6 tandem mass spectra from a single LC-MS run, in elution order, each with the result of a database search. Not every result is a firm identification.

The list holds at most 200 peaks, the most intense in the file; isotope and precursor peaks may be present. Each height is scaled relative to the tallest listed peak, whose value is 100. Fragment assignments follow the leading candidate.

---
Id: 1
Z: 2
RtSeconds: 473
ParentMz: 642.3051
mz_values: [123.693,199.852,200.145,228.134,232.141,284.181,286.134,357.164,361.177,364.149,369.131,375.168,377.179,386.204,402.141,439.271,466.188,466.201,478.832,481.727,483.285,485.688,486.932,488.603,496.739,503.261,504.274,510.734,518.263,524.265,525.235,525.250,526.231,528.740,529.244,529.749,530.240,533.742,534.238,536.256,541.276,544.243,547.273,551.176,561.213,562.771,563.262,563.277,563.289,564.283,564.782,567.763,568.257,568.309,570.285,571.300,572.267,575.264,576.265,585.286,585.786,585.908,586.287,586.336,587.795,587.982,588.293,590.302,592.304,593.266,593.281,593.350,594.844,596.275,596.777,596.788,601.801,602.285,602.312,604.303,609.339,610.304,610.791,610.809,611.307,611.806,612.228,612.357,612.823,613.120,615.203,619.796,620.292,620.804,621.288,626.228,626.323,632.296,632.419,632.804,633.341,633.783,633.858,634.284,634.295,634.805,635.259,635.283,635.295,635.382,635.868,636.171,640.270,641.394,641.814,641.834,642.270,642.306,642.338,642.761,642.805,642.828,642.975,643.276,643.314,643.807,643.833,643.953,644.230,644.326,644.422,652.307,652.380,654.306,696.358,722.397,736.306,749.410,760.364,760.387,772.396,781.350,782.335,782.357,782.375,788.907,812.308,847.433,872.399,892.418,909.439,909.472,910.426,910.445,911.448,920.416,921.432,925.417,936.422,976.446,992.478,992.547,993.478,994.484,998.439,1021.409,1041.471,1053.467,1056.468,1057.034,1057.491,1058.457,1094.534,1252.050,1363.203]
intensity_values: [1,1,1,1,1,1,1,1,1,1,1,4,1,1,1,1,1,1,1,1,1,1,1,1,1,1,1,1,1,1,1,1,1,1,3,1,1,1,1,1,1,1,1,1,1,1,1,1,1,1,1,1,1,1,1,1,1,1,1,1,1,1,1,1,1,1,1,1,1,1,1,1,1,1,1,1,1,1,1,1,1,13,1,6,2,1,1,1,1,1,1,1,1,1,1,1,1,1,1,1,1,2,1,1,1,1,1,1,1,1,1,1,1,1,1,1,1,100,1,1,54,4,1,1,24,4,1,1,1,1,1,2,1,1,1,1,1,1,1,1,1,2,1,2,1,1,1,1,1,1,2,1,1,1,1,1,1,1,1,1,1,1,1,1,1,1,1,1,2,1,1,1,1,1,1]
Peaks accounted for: y2 (232.141), y3 (361.177), y5 (652.307), y6 (781.350), y7 (909.439), y8 (1056.468), y8²⁺ (528.740), y9²⁺ (585.286), b2 (228.134), b3 (375.168), b4 (503.261), b5 (632.296), b6 (760.364), y5-H2O (634.295), y7-NH3 (892.418), y8-CH4SO (992.478), y8-CH4SO²⁺ (496.739), b3-H2O (357.164), b5-CH4SO (568.309), parent-CH4SO²⁺ (610.304), parent-NH3²⁺ (633.783), parent²⁺ (642.306), int(KEQ) (386.204), int(LM[Oxidation]KE) (518.263), y9²⁺ isotope (585.786), y9²⁺ 2nd isotope (586.287), parent-CH4SO²⁺ isotope (610.809), parent-CH4SO²⁺ 2nd isotope (611.307), parent-CH4SO²⁺ 3rd isotope (611.806), parent-NH3²⁺ isotope (634.284), parent²⁺ isotope (642.805), y6 isotope (782.357), y7 isotope (910.445), y8-CH4SO isotope (993.478), y8-CH4SO 2nd isotope (994.484)
Hits:
1) [Carbamidomethyl]-GLM[Oxidation]KEQYEGR | 80%
2) something unlisted | 20%

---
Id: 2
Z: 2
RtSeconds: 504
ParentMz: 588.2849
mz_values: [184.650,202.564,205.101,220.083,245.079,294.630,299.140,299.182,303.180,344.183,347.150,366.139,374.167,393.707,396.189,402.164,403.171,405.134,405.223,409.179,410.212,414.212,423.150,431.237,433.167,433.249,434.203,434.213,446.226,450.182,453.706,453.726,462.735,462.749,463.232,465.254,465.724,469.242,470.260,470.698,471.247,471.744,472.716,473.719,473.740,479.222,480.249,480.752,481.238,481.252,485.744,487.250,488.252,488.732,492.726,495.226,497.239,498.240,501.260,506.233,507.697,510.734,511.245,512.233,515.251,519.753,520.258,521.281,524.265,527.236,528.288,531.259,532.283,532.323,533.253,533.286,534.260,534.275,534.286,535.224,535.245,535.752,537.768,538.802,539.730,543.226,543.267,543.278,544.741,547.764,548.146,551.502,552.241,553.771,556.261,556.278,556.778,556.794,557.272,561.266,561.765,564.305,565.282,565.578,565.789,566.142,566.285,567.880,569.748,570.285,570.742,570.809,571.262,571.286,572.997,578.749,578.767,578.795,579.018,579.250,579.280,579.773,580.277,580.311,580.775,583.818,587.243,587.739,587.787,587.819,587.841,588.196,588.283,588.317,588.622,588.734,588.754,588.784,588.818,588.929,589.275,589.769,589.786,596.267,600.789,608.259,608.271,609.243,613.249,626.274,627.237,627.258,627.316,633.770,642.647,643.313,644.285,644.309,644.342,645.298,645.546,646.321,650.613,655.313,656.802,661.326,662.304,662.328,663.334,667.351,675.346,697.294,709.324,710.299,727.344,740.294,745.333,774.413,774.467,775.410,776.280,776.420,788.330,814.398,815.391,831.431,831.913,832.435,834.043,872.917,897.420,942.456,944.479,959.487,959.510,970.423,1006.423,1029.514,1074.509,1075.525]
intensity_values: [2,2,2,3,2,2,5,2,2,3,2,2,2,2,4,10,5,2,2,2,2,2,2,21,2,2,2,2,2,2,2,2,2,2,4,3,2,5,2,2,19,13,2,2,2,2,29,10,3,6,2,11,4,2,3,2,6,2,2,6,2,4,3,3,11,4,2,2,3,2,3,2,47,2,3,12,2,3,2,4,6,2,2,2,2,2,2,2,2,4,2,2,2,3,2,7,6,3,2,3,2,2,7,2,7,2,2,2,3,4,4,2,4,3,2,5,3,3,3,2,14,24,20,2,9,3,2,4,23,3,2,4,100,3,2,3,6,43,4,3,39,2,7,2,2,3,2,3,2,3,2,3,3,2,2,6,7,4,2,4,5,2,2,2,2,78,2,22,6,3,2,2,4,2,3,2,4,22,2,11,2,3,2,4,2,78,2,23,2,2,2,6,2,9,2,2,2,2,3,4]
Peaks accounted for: y2 (303.180), y3 (431.237), y4 (532.283), y5 (661.326), y6 (774.413), y7 (831.431), y8 (959.487), y8²⁺ (480.249), y9 (1074.509), y9²⁺ (537.768), b4 (402.164), b5 (515.251), b6 (644.285), b7 (745.333), y3-NH3 (414.212), y5-H2O (643.313), y5-NH3 (644.309), y7-NH3 (814.398), y8-NH3 (942.456), y8-H2O²⁺ (471.247), b5-H2O (497.239), b6-H2O (626.274), b6-NH3 (627.258), a4 (374.167), a5 (487.250), parent-H2O²⁺ (579.280), parent-NH3²⁺ (579.773), parent²⁺ (588.283), int(LET) (344.183), b4 isotope (403.171), y8²⁺ isotope (480.752), y8²⁺ 2nd isotope (481.252), a5 isotope (488.252), b5-H2O isotope (498.240), y4 isotope (533.286), y4 2nd isotope (534.286), parent-NH3²⁺ isotope (580.277), parent-NH3²⁺ 2nd isotope (580.775), y5 isotope (662.328), y5 2nd isotope (663.334), y6 isotope (775.410), y6 2nd isotope (776.420), y7 isotope (832.435)
Hits:
1) TS[Formyl]QGLETQQR | 75%
2) T[Formyl]SQGLETQQR | 10%
3) [Formyl]-TSQGLETQQR | 5%
The peaks do not settle the modification site.

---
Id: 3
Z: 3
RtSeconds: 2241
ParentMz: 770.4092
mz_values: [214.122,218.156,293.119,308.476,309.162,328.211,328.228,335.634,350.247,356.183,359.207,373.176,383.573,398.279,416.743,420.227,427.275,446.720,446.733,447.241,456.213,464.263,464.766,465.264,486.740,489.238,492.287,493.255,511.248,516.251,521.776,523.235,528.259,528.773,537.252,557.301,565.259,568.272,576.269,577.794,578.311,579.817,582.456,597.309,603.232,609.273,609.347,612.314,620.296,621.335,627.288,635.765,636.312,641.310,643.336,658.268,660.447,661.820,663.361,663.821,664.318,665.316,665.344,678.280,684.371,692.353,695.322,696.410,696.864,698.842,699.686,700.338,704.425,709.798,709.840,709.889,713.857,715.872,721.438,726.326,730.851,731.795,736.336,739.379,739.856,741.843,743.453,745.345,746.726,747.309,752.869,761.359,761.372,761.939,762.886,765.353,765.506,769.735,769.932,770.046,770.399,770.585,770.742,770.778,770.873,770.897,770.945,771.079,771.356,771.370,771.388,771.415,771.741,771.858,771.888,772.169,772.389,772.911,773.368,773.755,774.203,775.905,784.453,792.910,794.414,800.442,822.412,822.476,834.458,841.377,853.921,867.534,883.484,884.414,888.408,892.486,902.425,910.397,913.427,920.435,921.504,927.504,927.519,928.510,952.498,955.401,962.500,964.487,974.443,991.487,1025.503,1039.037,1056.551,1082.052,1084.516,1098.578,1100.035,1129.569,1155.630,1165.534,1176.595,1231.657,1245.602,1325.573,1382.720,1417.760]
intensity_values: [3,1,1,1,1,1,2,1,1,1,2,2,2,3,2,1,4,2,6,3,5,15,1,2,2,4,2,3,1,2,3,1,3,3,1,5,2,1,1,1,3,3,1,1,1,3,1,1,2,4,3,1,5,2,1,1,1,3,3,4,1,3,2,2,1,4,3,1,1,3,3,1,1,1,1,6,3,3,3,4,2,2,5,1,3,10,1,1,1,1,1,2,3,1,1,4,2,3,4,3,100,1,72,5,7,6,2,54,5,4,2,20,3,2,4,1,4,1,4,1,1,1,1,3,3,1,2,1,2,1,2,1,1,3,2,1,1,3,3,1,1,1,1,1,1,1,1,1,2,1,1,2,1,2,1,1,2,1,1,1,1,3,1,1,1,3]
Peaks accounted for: y8 (927.519), y8²⁺ (464.263), y9²⁺ (521.776), y10 (1155.630), y10²⁺ (578.311), y12 (1417.760), b5 (568.272), b6 (665.344), b8²⁺ (446.733), b9²⁺ (528.259), b10²⁺ (577.794), b12 (1382.720), b19²⁺ (1082.052), y9-NH3 (1025.503), y8²⁺ isotope (464.766)
Hits:
1) [Carbamidomethyl]-GPAREPQVYVLDPPKEELSK | 35%
2) something unlisted | 65%

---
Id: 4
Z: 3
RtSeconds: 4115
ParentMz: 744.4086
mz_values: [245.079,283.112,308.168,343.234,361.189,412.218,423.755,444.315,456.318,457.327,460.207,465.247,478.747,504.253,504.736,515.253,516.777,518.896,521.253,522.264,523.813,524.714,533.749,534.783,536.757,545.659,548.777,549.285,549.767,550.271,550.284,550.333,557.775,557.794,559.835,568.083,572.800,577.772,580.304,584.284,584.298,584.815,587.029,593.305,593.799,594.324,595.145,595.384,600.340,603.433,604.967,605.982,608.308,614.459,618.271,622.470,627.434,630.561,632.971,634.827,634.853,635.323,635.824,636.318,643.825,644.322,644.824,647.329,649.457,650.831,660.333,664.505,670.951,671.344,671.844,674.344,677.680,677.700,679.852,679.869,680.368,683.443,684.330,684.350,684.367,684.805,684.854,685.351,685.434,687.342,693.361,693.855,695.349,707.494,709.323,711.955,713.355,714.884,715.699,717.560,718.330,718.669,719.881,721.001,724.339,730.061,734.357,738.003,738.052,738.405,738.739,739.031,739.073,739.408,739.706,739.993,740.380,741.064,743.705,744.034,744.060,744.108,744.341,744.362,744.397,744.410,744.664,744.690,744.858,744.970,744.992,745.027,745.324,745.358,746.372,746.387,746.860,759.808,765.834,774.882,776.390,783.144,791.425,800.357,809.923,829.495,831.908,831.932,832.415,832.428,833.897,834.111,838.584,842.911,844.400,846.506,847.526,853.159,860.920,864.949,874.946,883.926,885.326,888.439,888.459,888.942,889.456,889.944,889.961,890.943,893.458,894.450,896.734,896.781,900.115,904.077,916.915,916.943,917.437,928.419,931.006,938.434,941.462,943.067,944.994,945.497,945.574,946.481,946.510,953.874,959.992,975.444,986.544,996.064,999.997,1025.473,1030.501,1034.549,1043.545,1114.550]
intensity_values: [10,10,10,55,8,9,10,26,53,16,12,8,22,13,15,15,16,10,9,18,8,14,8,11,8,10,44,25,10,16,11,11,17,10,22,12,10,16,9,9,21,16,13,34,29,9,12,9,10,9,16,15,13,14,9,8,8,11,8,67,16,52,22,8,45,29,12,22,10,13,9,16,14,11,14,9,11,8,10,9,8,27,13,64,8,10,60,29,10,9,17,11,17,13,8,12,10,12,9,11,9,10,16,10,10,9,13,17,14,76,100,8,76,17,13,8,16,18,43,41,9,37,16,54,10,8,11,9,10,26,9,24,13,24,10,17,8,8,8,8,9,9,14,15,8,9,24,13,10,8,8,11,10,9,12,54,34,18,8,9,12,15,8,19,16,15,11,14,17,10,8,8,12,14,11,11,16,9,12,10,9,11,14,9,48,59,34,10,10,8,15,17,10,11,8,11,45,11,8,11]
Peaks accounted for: y3 (343.234), y4 (456.318), y6 (683.443), y7 (846.506), y7²⁺ (423.755), y8 (945.574), y9²⁺ (523.813), b8²⁺ (478.747), b9²⁺ (522.264), b10 (1114.550), b10²⁺ (557.775), b11²⁺ (593.305), b12²⁺ (643.825), b13²⁺ (693.361), b14²⁺ (774.882), b15²⁺ (831.908), b16²⁺ (888.459), b17²⁺ (944.994), y7-NH3 (829.495), y10-H2O²⁺ (550.333), b10-H2O²⁺ (548.777), b11-H2O²⁺ (584.298), b12-H2O²⁺ (634.827), b13-H2O²⁺ (684.350), b19-NH3²⁺ (1034.549), parent-H2O³⁺ (738.405), parent³⁺ (744.410), b12-H2O²⁺ isotope (635.323), b12-H2O²⁺ 2nd isotope (635.824), b12²⁺ isotope (644.322), b12²⁺ 2nd isotope (644.824), b13-H2O²⁺ isotope (684.854), b13-H2O²⁺ 2nd isotope (685.351), parent-H2O³⁺ isotope (738.739), parent-H2O³⁺ 2nd isotope (739.073), parent-H2O³⁺ 3rd isotope (739.408), b15²⁺ isotope (832.415), b17²⁺ isotope (945.497)
Hits:
1) LM[Oxidation]RPEAELSAATVYNLLPVK | 90%
2) LMRP[Oxidation]EAELSAATVYNLLPVK | 5%
The peaks do not settle the modification site.
Monoisotopic mass: 2230.2031 Da; From protein: Alpha-2-macroglobulin (A2M, Q7SIH1); Organism: Bos taurus

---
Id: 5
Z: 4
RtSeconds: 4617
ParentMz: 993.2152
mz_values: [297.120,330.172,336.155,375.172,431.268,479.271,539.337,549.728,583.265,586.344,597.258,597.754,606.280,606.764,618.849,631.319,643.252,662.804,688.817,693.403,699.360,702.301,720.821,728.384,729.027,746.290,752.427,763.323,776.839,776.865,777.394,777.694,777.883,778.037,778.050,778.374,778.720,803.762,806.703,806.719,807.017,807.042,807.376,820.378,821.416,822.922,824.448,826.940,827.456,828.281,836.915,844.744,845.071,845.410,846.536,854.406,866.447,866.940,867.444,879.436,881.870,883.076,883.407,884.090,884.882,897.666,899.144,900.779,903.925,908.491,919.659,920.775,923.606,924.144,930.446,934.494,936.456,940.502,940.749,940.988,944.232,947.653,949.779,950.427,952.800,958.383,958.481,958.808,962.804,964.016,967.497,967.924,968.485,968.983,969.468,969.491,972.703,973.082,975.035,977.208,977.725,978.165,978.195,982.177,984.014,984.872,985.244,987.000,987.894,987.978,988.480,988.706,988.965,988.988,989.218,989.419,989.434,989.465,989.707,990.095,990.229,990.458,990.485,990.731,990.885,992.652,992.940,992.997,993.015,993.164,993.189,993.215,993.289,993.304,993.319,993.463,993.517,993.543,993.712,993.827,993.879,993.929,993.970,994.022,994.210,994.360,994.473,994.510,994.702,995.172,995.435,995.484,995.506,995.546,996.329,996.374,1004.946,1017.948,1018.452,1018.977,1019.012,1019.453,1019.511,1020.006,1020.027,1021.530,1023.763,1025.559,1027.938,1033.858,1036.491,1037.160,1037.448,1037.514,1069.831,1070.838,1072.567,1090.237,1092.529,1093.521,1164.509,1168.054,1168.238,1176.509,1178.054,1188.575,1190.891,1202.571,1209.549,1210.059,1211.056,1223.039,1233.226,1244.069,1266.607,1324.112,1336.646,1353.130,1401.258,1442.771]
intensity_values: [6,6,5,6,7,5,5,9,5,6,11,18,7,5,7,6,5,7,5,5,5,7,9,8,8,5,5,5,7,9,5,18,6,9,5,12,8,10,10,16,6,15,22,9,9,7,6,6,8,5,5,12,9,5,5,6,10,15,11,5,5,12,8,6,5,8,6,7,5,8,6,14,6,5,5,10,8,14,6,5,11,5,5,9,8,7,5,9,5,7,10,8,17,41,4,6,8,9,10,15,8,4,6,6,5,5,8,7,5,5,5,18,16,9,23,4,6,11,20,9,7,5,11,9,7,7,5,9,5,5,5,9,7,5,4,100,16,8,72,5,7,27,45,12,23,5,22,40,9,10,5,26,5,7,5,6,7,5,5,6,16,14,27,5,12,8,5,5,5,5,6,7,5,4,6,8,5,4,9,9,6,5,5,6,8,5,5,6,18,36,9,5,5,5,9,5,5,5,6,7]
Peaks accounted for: y15²⁺ (822.922), y16²⁺ (866.447), y18²⁺ (968.485), y19²⁺ (1019.012), y21³⁺ (777.694), y22²⁺ (1209.549), y22³⁺ (806.703), y29³⁺ (1069.831), b7 (763.323), b7-NH3 (746.290), parent-CH4SO⁴⁺ (977.208), parent-H2O⁴⁺ (988.706), parent-NH3⁴⁺ (988.965), y22³⁺ isotope (807.042), y22³⁺ 2nd isotope (807.376), parent-NH3⁴⁺ isotope (989.218), parent-NH3⁴⁺ 2nd isotope (989.465), y19²⁺ isotope (1019.511), y19²⁺ 2nd isotope (1020.006), y22²⁺ isotope (1210.059)
Hits:
1) YLGDQDATM[Oxidation]SILDISMM[Dioxidation]TGFSPDVEDLKTLSTGVDR | 25%
2) YLGDQDATM[Oxidation]SILDISM[Dioxidation]MTGFSPDVEDLKTLSTGVDR | 15%
3) something unlisted | 60%
The peaks do not settle the modification site.

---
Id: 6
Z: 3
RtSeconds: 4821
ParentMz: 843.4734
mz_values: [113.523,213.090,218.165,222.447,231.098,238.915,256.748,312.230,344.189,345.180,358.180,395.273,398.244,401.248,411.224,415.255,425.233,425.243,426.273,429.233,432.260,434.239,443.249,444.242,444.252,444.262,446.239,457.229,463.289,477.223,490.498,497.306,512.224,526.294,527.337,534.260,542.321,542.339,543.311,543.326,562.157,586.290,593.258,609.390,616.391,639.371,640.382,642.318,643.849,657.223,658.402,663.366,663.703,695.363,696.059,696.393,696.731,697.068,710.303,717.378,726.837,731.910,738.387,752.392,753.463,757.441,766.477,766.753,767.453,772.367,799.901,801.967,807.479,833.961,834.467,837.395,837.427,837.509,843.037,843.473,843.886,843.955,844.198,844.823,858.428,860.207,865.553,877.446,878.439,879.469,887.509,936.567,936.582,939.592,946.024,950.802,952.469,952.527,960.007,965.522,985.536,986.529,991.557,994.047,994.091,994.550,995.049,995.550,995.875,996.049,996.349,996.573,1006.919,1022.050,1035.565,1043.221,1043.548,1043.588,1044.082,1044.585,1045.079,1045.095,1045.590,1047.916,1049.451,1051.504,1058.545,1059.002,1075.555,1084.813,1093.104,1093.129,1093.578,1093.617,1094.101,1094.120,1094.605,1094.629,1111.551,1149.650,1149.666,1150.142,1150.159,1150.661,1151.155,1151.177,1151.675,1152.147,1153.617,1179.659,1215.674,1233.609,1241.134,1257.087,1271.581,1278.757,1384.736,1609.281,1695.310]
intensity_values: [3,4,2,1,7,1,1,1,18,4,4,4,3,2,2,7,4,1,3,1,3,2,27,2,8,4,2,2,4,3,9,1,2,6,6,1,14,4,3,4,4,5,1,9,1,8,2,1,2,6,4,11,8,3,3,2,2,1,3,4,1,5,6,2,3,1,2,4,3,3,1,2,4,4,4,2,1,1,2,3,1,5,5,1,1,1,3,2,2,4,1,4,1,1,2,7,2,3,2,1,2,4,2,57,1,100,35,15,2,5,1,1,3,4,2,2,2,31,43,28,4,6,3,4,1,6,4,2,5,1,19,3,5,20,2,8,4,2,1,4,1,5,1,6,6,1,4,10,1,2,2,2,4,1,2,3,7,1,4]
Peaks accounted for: y6 (837.427), y8 (1051.504), y17²⁺ (994.047), y18²⁺ (1043.588), y19²⁺ (1093.104), y20²⁺ (1149.650), b2 (231.098), b4 (443.249), b5 (542.321), b6 (639.371), y17-NH3²⁺ (985.536), b2-H2O (213.090), b4-H2O (425.233), b18-H2O²⁺ (996.573), a4 (415.255), parent³⁺ (843.473), int(LVV) (312.230), int(SELV) (429.233), b4 isotope (444.252), b5 isotope (543.326), y17²⁺ isotope (994.550), y17²⁺ 2nd isotope (995.049), y17²⁺ 3rd isotope (995.550), y18²⁺ isotope (1044.082), y18²⁺ 2nd isotope (1044.585), y18²⁺ 3rd isotope (1045.079), y18²⁺ 3rd isotope (1045.095), y20²⁺ isotope (1150.142), y20²⁺ isotope (1150.159)
Hits:
1) TELVVPSELVLLLAVDKW[Trp->Kynurenin]SQER | 35%
2) something unlisted | 65%

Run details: Sample: Bos taurus. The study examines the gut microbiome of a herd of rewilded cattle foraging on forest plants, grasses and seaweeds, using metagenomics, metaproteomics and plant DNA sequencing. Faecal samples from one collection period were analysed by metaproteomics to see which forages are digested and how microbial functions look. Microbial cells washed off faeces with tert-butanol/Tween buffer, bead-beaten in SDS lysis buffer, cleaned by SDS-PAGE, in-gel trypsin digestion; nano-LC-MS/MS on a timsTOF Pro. Conditions of this sample: material: feces; setting: rewilded free-ranging herd, forest and coastal foraging; extract: microbial cell protein, in-gel tryptic digest. Proteins were subjected to digestion with trypsin. The mass spectrometer was timsTOF Pro.